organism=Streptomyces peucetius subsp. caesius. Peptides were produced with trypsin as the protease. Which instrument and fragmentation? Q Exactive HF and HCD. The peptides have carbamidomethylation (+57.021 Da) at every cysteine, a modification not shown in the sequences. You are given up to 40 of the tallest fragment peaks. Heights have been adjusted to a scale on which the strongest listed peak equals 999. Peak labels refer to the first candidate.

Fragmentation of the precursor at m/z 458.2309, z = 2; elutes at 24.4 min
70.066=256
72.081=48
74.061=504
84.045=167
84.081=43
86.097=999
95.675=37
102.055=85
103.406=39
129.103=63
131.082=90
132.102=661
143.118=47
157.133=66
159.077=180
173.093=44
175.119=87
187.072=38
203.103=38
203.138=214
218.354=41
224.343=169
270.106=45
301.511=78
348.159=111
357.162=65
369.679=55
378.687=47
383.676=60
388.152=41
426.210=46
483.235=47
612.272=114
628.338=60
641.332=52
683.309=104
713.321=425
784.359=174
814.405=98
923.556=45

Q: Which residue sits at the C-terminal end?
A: L/I, that is, leucine or isoleucine.

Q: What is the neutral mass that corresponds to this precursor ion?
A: Evaluating 2 × (m/z − 1.00728) gives 914.447 Da.

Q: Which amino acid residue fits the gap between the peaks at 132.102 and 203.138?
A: The interval measures 71.036 and matches alanine (A), residue mass 71.037.

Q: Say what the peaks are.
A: 70.07 -> imm(P), 74.06 -> a(1), 84.05 -> imm(E-H2O), 86.10 -> imm(L/I), 102.06 -> imm(E), 131.08 -> a(2), 132.10 -> y(1), 159.08 -> b(2), 187.07 -> internal-GE, 203.14 -> y(2), 270.11 -> b(3)-H2O, 348.16 -> b(7)-H2O++, 357.16 -> b(7)++, 383.68 -> b(8)-H2O++, 426.21 -> b(4)-H2O, 483.24 -> b(5)-H2O, 628.34 -> y(6), 713.32 -> b(7), 784.36 -> b(8), 814.41 -> y(8)

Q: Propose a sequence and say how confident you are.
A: TGERGPDAL
ID confidence: 0.99
Next best: -

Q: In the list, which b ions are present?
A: b2, b7 and b8.

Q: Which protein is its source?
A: Nitrogen regulatory protein P-II (OGH68_26505, A0ABY6ICD7), residues 104 to 112.

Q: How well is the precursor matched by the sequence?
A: +1.6 ppm, based on a calculated m/z of 458.2302.